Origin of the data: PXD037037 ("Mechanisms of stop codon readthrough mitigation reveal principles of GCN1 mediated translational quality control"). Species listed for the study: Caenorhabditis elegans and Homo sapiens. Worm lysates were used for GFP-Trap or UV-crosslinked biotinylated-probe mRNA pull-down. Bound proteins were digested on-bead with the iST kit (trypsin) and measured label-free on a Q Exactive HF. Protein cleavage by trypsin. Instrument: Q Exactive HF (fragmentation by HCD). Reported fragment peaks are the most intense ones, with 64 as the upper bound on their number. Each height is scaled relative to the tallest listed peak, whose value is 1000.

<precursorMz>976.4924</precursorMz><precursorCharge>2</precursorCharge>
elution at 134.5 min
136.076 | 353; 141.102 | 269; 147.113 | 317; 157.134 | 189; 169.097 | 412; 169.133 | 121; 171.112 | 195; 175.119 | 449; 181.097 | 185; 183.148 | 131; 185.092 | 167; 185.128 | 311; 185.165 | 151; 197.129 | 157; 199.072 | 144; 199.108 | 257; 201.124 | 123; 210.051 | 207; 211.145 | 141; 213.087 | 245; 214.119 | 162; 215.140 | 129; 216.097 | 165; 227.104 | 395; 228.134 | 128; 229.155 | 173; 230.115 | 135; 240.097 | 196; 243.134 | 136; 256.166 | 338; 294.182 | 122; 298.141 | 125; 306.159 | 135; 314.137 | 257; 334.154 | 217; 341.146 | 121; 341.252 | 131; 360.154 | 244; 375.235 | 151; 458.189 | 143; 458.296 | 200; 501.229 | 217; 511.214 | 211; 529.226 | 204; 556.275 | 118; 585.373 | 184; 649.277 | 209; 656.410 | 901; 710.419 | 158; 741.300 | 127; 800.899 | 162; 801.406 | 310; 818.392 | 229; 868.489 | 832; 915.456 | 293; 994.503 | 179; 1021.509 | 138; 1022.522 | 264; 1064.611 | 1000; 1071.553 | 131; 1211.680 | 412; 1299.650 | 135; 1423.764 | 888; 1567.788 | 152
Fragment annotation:
175.119 y1 +R
375.235 y3 +TV
585.373 y5 +PL
656.410 y6 +A
868.489 y8 +PD
1064.611 y10 +PV
1211.680 y11 +F
1423.764 y13 +PD
169.097 b2 +AP
298.141 b3 +E
529.226 b6 +SGS
741.300 b8 +PD
511.214 b6-H2O
141.102 a2
501.229 a6
169.133 int(PV-CO)
183.148 int(PL-CO)
185.092 int(SP)
197.129 int(PV)
199.108 int(PE-CO)
201.124 int(TV)
211.145 int(PL)
213.087 int(PD)
215.140 int(LT)
227.104 int(PE)
294.182 int(PVP)
314.137 int(PES)
360.154 int(PDF)
458.189 int(PESGS)
556.275 int(PDFPV)
Putative IDs:
- APESGSPDFPVPDAPLTVR: almost certain
PTMs: none; Molecular formula: C87H134N22O29; Monoisotopic mass: 1950.9687 Da; Intensity explained: 58%; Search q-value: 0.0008; Protein match: B3/B4 tRNA-binding domain-containing protein (CELE_Y54E10A.6, Q9N3F2); Precursor neutral mass: 1950.970 Da